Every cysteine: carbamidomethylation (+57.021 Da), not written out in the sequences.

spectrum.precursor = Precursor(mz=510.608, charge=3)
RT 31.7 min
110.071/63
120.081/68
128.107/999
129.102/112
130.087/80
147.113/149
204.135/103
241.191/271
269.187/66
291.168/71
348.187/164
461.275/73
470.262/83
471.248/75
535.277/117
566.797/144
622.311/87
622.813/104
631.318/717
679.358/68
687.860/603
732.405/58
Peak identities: 128.107 = a1; 631.318 = y11++; 687.860 = y12++; 241.191 = a2; 348.187 = y4; 147.113 = y1; 566.797 = y10++; 535.277 = b8++; 129.102 = y1-H2O; 622.813 = y11-NH3++; 204.135 = y2; 622.311 = y11-H2O++; 130.087 = y1-NH3; 471.248 = b7++; 461.275 = y5; 291.168 = y3; 679.358 = y12-NH3++; 269.187 = b2; 110.071 = imm H
Sequence: [Acetyl]-LLESRYHQIGSGK (0.99)
PTMs: acetylation on the N-terminus
Matched intensity: 95%
Bond coverage: 9 of 12
Species: Homo sapiens
Neutral mass: 1528.802 Da
Order taken from the database: S4-H7

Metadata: This sample is of Homo sapiens origin. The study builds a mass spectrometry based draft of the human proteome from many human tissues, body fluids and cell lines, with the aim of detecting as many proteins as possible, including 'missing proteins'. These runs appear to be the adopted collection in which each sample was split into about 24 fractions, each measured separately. The sample was digested using trypsin. The fragmentation method was HCD.